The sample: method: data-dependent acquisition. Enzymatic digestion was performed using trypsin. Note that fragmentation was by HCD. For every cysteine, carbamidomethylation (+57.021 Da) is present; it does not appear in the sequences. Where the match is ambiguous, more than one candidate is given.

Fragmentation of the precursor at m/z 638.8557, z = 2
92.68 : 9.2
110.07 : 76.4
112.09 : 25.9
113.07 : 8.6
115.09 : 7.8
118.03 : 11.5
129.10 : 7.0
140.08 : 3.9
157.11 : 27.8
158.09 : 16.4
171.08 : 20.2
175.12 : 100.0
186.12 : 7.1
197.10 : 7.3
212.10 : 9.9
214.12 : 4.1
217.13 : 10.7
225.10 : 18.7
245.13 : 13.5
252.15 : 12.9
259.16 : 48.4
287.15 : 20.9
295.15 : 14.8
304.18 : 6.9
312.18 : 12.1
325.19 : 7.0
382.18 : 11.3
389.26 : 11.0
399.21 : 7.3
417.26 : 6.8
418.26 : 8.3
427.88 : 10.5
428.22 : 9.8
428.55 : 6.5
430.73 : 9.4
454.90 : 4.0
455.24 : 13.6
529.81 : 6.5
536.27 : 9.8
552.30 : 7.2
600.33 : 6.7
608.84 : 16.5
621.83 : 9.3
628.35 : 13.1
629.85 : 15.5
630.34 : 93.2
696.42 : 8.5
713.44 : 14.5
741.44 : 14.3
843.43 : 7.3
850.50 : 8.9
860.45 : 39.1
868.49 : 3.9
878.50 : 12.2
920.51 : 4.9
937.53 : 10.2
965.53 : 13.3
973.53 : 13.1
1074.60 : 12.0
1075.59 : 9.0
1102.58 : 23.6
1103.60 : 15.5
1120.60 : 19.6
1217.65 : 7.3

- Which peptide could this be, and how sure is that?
  RFLPNLHSHR - very strong

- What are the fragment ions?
  110.07 immonium H
112.09 immonium R-NH3
157.11 y1-H2O
158.09 y1-NH3
175.12 y1
197.10 internal-HS-CO
212.10 internal-PN
225.10 internal-HS
287.15 b2-NH3
295.15 y2-NH3
304.18 b2
312.18 y2
325.19 internal-LPN
382.18 y3-NH3
389.26 a3
399.21 y3
417.26 b3
430.73 y7²⁺
536.27 y4
552.30 y9-NH3²⁺
628.35 b5
629.85 precursor-H2O²⁺
630.34 precursor-NH3²⁺
713.44 a6
741.44 b6
843.43 y7-NH3
860.45 y7
878.50 b7
965.53 b8
973.53 y8
1074.60 a9
1102.58 b9
1120.60 y9

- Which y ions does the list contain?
  y1, y2, y3, y4, y7, y8 and y9.

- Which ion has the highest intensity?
  The peak at m/z 175.12 comes from y1, that is, the last residue (R), charge 1+.

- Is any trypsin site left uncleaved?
  Missed cleavages: 1; C-terminal to R1.